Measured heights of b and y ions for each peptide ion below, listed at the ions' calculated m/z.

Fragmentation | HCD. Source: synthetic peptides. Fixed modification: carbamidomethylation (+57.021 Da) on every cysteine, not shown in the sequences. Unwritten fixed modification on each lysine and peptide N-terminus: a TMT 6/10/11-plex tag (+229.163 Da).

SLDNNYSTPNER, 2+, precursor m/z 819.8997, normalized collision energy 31
175.119 50 y(1)
317.202 33 b(1)
430.286 17 b(2)
515.257 33 y(4)
545.313 100 b(3)
703.337 17 y(6)
773.399 17 b(5)
936.462 17 b(6)
1023.494 17 b(7)
1094.486 100 y(9)
1124.542 50 b(8)
1209.513 33 y(10)
1322.597 17 y(11)
1464.680 33 b(11)

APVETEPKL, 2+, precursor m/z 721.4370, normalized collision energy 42
301.207 71 b(1)
398.260 7 b(2)
489.360 6 y(2)
497.328 10 b(3)
586.413 100 y(3)
626.371 17 b(4)
655.890 3 b(8)^2+
715.455 10 y(4)
727.419 10 b(5)
816.503 14 y(5)
856.461 18 b(6)
945.545 10 y(6)
1044.614 4 y(7)
1141.667 16 y(8)

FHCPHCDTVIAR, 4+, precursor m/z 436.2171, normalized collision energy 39
175.119 58 y(1)
180.124 2 y(3)^2+
246.156 52 y(2)
257.652 12 b(2)^2+
303.485 3 b(5)^3+
337.668 19 b(3)^2+
356.828 2 b(6)^3+
359.240 100 y(3)
377.239 39 b(1)
386.194 3 b(4)^2+
395.171 13 b(7)^3+
454.724 24 b(5)^2+
458.309 23 y(4)
486.240 3 y(8)^2+
514.298 43 b(2)
534.739 8 b(6)^2+
559.356 12 y(5)
592.252 32 b(7)^2+
642.776 3 b(8)^2+
674.328 36 b(3)
771.381 2 b(4)
834.414 7 y(7)
908.440 3 b(5)

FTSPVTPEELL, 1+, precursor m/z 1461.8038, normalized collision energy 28
377.239 6 b(1)
478.286 10 b(2)
565.318 30 b(3)
600.324 11 y(5)
701.372 6 y(6)
761.440 39 b(5)
862.487 100 b(6)
897.493 17 y(8)
984.525 5 y(9)
1085.573 2 y(10)
1088.583 11 b(8)
1217.625 23 b(9)
1330.709 26 b(10)

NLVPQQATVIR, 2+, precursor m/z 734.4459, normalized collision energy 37
175.119 85 y(1)
288.203 4 y(2)
344.213 52 b(1)
387.271 2 y(3)
456.767 2 y(8)^2+
457.297 75 b(2)
488.319 3 y(4)
556.366 96 b(3)
559.356 4 y(5)
687.415 6 y(6)
781.477 10 b(5)
815.473 4 y(7)
909.536 4 b(6)
912.526 100 y(8)
980.573 3 b(7)
1011.595 23 y(9)
1081.620 2 b(8)
1124.679 14 y(10)

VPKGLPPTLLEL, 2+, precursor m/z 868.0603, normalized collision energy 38
132.102 2 y(1)
261.145 2 y(2)
329.239 68 b(1)
374.229 1 y(3)
426.291 1 b(2)
525.857 30 b(6)^2+
574.384 4 b(7)^2+
624.908 100 b(8)^2+
681.450 79 b(9)^2+
685.413 2 y(6)
737.992 34 b(10)^2+
782.466 37 y(7)
802.513 21 b(11)^2+
840.571 17 b(4)
953.655 45 b(5)
1248.808 2 b(8)
1361.892 2 b(9)
1406.882 6 y(11)

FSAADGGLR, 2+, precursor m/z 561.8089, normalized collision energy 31
175.119 48 y(1)
288.203 2 y(2)
377.239 15 b(1)
402.246 100 y(4)
464.271 9 b(2)
517.273 3 y(5)
535.308 13 b(3)
588.310 5 y(6)
606.345 13 b(4)
659.347 7 y(7)
721.372 100 b(5)
746.379 29 y(8)
778.393 11 b(6)
835.415 58 b(7)
948.499 25 b(8)